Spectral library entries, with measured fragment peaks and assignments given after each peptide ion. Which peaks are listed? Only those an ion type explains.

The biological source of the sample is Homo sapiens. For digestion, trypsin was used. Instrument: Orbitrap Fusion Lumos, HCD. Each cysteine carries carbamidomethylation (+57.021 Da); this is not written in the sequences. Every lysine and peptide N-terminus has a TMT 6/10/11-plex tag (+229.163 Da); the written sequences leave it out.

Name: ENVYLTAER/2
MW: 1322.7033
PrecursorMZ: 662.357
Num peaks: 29
136.07 35 Imm-Y
158.09 13 y1-NH3
175.12 89 y1
230.17 100 intact tag
287.13 13 y2-NH3
304.16 11 y2
331.22 21 a1
358.17 9 y3-NH3
359.21 33 b1
459.22 10 y4-NH3
473.25 40 b2
476.24 9 y4
544.33 25 a3
572.32 68 b3
589.32 10 y5
653.35 24 p-H2O 2+
707.39 12 a4
735.38 84 b4
752.39 22 y6
820.47 8 a5
848.46 52 b5
851.45 17 y7
931.49 9 b6-H2O
948.47 9 y8-NH3
949.51 27 b6
965.50 47 y8
1002.54 8 b7-H2O
1020.55 16 b7
1149.58 25 b8
P(correct): 0.99

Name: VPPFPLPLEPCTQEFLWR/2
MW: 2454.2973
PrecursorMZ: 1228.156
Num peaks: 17
120.08 29 Imm-F
175.12 11 y1
230.17 100 intact tag
301.24 71 a1
329.24 100 b1
340.19 15 PLE internal
342.18 41 PPF internal
361.20 7 y2
426.29 13 b2
455.27 10 PFPL internal
552.32 31 PPFPL internal
621.35 17 y4
670.42 9 b4
1064.03 30 y17 2+
1236.58 48 y9
1365.61 9 y10
1575.76 41 y12
P(correct): 0.99